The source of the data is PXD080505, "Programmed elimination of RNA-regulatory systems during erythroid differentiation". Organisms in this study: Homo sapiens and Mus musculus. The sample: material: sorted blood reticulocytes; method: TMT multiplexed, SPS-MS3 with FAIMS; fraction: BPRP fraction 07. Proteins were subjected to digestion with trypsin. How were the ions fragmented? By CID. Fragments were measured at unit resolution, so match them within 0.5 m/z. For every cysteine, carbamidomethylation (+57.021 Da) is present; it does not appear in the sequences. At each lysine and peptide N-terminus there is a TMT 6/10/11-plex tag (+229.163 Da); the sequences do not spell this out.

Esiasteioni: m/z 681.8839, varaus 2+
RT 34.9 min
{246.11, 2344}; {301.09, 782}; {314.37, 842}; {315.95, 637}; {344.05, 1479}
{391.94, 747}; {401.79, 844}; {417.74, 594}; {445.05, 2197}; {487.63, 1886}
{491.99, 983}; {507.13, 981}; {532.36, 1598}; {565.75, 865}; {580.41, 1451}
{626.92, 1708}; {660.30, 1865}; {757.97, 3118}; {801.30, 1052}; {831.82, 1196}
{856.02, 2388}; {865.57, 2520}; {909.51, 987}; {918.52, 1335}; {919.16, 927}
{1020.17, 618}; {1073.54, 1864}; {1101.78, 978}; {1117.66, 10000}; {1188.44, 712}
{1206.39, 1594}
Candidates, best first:
1. NTSLIIMDAR (prob. 99%)
Precursor mass error: -0.5 ppm | Share of listed intensity explained: 42% | Bond coverage: 5 of 9 | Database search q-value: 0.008 | Neutral mass: 1361.753 Da | Order not fixed by the main ion series: N1-T2, M7-D8
Fragment ions: 1117.66 (b8) | 246.11 (y2) | 445.05 (b2) | 532.36 (b3) | 344.05 (b1 or y3-NH3) | 918.52 (y8) | 491.99 (y4) | 1188.44 (b9) | 315.95 (a1)